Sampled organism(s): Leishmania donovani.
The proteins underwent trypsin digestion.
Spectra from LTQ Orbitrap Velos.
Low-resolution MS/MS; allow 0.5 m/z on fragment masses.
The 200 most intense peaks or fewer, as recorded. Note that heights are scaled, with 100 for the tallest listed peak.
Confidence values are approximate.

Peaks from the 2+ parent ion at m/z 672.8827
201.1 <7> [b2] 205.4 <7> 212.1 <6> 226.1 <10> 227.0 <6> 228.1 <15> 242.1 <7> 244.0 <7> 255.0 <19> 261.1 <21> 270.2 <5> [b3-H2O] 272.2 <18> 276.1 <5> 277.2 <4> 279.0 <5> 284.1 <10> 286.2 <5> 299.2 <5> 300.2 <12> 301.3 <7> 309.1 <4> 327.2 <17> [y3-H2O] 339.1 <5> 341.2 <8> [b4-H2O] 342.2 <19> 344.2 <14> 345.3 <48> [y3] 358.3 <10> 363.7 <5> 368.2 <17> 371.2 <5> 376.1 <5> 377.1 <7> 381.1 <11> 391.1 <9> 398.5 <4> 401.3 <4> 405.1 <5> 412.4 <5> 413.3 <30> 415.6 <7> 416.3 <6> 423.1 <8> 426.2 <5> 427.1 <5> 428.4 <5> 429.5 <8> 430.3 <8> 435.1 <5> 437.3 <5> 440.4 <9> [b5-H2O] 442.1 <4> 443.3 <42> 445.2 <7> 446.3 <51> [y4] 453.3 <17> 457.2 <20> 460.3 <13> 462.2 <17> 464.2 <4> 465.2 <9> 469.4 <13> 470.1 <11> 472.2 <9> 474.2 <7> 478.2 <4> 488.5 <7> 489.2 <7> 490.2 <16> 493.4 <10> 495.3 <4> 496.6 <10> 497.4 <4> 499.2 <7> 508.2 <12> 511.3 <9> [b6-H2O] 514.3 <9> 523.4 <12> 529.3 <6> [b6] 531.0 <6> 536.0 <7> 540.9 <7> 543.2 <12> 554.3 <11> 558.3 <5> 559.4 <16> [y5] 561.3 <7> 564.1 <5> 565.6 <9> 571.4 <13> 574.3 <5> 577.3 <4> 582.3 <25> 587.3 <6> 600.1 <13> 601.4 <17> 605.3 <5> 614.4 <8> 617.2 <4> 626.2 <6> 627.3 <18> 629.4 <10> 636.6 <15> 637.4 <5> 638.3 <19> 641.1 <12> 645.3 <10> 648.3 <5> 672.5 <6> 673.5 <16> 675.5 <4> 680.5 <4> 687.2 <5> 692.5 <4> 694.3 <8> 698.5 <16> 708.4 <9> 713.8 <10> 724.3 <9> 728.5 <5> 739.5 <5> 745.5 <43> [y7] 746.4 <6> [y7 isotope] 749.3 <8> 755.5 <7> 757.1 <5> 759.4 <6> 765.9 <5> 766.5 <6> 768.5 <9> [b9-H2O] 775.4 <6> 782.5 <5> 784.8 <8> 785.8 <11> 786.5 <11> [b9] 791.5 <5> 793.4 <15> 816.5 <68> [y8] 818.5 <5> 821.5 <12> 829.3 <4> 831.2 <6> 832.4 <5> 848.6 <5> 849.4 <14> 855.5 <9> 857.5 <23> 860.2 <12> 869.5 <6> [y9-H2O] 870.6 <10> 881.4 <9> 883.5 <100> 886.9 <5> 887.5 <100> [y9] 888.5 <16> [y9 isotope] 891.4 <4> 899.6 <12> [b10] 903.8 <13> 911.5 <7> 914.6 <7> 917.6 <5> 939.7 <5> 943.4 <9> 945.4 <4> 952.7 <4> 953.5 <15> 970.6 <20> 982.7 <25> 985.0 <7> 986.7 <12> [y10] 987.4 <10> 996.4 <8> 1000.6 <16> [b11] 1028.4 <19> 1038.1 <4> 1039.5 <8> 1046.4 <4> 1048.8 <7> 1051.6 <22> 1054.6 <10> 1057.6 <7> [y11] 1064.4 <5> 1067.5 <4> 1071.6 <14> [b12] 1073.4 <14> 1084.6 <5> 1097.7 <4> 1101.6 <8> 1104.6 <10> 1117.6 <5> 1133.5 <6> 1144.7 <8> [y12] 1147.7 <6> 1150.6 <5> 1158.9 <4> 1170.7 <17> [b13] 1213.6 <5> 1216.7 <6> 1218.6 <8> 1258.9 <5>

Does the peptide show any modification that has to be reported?
No, there is none to report.

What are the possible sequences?
ISSAVAAADLTAVR 0.99

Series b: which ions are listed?
b2, b6, b9, b10, b11, b12 and b13.